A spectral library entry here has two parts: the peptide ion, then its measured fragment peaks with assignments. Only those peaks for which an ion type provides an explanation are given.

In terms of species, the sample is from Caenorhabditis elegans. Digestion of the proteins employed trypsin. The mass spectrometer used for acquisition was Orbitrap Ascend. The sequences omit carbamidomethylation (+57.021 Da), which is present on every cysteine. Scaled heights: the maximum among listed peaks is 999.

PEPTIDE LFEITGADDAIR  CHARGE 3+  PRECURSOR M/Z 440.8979
101.071	60	int(GA-CO)
120.081	310	imm(F)
129.066	95	int(GA)
141.066	63	int(TG-H2O)
158.092	55	y1-NH3
159.077	132	int(TG)
175.119	441	y1
187.072	80	int(AD)
197.128	80	int(IT-H2O)
203.067	86	int(DD-CO)
215.139	150	int(IT)
231.061	96	int(DD)
233.164	272	a2
244.093	52	int(GAD)
249.124	50	int(FE-CO)
254.150	61	int(ITG-H2O)
261.160	265	b2
271.176	92	y2-NH3
272.161	70	int(ITG)
277.118	190	int(FE)
288.203	299	y2
295.150	62	y5++
302.098	83	int(ADD)
345.140	61	int(TGAD)
359.240	739	y3
362.207	48	a3
390.202	400	b3
474.268	621	y4
503.287	59	b4
571.283	113	y5-H2O
589.294	999	y5
642.320	53	y6-H2O
643.347	62	b6-H2O
660.332	156	y6
661.350	107	b6
699.341	48	y7-H2O
717.352	415	y7
818.399	120	y8
Est. probability: 0.99

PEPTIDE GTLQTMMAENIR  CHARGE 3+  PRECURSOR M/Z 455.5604
104.053	223	imm(M)
131.082	72	a2
175.119	243	y1
201.088	63	int(AE)
242.151	85	int(LQ)
254.150	76	b3-H2O
288.203	87	y2
402.246	325	y3
483.256	90	b5-H2O
501.265	106	b5
513.281	69	y4-H2O
531.289	526	y4
538.256	55	y9-H2O++
584.315	63	y5-H2O
602.325	999	y5
614.299	149	b6-H2O
632.304	95	b6
733.366	612	y6
745.338	67	b7-H2O
864.407	75	y7
965.452	114	y8
Est. probability: 0.99

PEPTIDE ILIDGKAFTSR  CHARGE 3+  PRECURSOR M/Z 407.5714
86.096	999	imm(L/I)
120.081	45	imm(F)
175.119	97	y1
186.124	181	int(GK)
199.180	785	a2
201.124	45	int(ID-CO)
227.175	177	b2
229.118	59	int(ID)
262.151	42	y2
301.151	49	int(DGK)
355.203	60	y6++
363.199	118	y3
372.188	38	int(DGKA)
383.714	378	y7++
432.223	36	y8-H2O++
432.718	29	y8-NH3++
441.227	512	y8++
488.764	117	y9-H2O++
497.770	731	y9++
510.267	356	y4
554.311	504	y10++
581.304	900	y5
709.400	62	y6
766.421	321	y7
864.427	33	y8-NH3
881.447	500	y8
Est. probability: 0.99